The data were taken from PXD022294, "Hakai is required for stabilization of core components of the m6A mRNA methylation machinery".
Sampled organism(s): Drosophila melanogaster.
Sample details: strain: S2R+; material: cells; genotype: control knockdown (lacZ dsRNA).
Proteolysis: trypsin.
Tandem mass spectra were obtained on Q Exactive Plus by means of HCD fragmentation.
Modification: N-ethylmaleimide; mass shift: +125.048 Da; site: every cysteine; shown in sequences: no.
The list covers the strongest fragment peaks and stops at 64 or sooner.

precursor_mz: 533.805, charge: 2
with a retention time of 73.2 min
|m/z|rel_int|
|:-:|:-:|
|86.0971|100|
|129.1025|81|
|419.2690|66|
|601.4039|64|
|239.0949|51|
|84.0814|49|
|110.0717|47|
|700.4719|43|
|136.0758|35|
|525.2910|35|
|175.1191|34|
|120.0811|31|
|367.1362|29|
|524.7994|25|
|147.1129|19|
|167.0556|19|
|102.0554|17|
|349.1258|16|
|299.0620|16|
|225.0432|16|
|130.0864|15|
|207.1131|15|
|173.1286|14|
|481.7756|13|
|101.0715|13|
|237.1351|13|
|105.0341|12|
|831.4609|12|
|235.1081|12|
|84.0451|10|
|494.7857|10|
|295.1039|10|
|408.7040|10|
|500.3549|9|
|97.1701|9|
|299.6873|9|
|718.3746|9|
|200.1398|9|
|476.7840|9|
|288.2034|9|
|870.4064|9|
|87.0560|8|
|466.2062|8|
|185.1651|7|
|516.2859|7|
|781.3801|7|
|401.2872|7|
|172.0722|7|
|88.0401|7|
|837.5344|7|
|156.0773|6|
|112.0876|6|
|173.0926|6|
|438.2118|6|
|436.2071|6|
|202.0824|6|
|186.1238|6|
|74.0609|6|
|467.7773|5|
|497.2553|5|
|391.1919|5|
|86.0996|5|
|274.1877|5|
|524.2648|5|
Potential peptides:
  NDHVTVILR, high, 99%
Calculated mass: 1065.5931 Da
Share of listed intensity explained: 48%
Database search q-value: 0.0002
Residues whose order the peaks leave open: none
Fragment matches: 86.0971 -> imm(L/I); 419.2690 -> y_7++; 601.4039 -> y_5; 110.0717 -> imm(H); 700.4719 -> y_6; 525.2910 -> prec-NH3++; 175.1191 -> y_1; 367.1362 -> b_3; 524.7994 -> prec-H2O++; 349.1258 -> b_3-H2O; 237.1351 -> internal HV; 500.3549 -> y_4; 476.7840 -> y_8++; 288.2034 -> y_2; 87.0560 -> a_1; 466.2062 -> b_4; 401.2872 -> y_3; 88.0401 -> imm(D); 837.5344 -> y_7; 112.0876 -> imm(R-NH3); 438.2118 -> a_4; 202.0824 -> a_2; 74.0609 -> imm(T); 467.7773 -> y_8-H2O++